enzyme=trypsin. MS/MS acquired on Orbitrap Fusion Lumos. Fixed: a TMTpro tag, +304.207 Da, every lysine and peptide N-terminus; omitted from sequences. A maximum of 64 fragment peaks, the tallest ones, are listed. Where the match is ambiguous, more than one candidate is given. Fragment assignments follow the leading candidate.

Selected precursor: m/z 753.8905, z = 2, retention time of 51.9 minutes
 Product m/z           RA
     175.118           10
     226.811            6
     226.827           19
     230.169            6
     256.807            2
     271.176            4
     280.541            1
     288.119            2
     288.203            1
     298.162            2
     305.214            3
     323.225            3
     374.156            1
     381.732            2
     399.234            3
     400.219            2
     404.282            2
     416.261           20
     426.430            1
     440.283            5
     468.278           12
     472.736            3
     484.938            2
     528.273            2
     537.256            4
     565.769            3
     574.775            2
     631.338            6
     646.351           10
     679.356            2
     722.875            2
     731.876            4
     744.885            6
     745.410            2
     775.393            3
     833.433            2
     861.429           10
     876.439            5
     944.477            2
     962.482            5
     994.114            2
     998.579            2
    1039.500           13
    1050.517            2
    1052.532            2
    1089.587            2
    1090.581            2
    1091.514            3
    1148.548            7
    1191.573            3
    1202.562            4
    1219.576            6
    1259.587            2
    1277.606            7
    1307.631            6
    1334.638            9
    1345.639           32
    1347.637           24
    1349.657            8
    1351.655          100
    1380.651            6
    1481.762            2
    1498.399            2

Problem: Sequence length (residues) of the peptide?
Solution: Its length is 10 residues.

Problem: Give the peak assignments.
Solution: 175.118 -> y1 +R; 288.203 -> y2 +L; 416.261 -> y4 +GA; 646.351 -> y6 +TE; 775.393 -> y7 +E; 876.439 -> y8 +T; 1039.500 -> y9 +Y; 468.278 -> b1 +Y; 631.338 -> b2 +Y; 861.429 -> b4 +TE; 962.482 -> b5 +T; 1091.514 -> b6 +E; 1148.548 -> b7 +G; 1219.576 -> b8 +A; 271.176 -> y2-NH3; 399.234 -> y4-NH3; 528.273 -> y5-NH3; 440.283 -> a1; 833.433 -> a4; 744.885 -> prec-H2O²⁺; 288.119 -> int TEG; 305.214 -> whole tag

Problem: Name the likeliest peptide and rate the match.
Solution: YYTETEGALR (confidence 99%)

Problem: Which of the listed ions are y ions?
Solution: y1, y2, y4, y6, y7, y8 and y9.